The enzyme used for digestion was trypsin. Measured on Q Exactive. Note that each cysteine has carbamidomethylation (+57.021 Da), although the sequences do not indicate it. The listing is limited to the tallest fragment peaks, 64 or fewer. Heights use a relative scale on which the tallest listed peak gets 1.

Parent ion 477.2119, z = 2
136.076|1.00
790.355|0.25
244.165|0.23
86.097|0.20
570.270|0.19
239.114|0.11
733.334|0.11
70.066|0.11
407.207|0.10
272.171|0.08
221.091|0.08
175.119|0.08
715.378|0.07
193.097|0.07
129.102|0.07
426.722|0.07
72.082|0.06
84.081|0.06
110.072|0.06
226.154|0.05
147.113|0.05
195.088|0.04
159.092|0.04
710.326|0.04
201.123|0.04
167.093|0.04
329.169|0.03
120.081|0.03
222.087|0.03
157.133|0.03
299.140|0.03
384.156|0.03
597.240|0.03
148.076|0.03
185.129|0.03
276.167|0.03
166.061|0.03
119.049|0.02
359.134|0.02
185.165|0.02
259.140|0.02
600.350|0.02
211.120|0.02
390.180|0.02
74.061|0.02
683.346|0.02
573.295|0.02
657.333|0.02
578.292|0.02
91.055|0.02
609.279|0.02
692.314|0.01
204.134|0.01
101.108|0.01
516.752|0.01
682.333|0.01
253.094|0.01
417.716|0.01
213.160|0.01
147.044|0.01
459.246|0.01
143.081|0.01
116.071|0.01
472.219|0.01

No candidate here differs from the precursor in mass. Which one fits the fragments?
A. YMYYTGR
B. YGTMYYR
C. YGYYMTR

Option C, YGYYMTR. Matched fragment ions of the b and y series: 2 for A, 4 for B and 8 for C.

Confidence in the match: very high
Peaks accounted for:
136.076 immonium Y
790.355 y6
570.270 y4
733.334 y5
407.207 y3
221.091 b2
175.119 y1
193.097 a2
384.156 b3
276.167 y2
259.140 y2-NH3
390.180 y3-NH3
74.061 immonium T